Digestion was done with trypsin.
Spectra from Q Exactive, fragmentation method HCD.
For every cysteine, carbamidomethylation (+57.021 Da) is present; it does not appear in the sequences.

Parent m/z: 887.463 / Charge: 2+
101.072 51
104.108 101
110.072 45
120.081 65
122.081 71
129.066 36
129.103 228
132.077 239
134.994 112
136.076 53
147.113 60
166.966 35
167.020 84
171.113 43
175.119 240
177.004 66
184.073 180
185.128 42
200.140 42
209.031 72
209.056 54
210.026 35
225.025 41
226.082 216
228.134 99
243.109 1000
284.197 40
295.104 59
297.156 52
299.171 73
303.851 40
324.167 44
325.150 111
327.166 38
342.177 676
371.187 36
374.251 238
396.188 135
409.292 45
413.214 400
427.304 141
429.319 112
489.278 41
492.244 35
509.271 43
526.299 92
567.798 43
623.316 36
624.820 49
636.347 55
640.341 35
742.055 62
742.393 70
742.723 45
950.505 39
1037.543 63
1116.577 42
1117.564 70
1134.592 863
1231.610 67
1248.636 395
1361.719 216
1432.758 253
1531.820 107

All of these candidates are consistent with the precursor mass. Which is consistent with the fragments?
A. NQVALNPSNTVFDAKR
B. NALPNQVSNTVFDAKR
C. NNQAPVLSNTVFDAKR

The peptide is NQVALNPSNTVFDAKR (A).

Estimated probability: 0.90
Ions assigned: 175.12 y1; 374.25 y3; 489.28 y4; 636.35 y5; 950.51 y8; 1037.54 y9; 1134.59 y10; 567.80 y10^2; 1248.64 y11; 624.82 y11^2; 1361.72 y12; 1432.76 y13; 1531.82 y14; 243.11 b2; 342.18 b3; 413.21 b4; 526.30 b5; 640.34 b6; 1116.58 y10-H2O; 1117.56 y10-NH3; 1231.61 y11-NH3; 226.08 b2-NH3; 324.17 b3-H2O; 325.15 b3-NH3; 396.19 b4-NH3; 509.27 b5-NH3; 623.32 b6-NH3; 171.11 int. VA; 185.13 int. AL; 200.14 int. AK; 228.13 int. QV; 284.20 int. VAL; 299.17 int. QVA; 101.07 imm Q; 120.08 imm F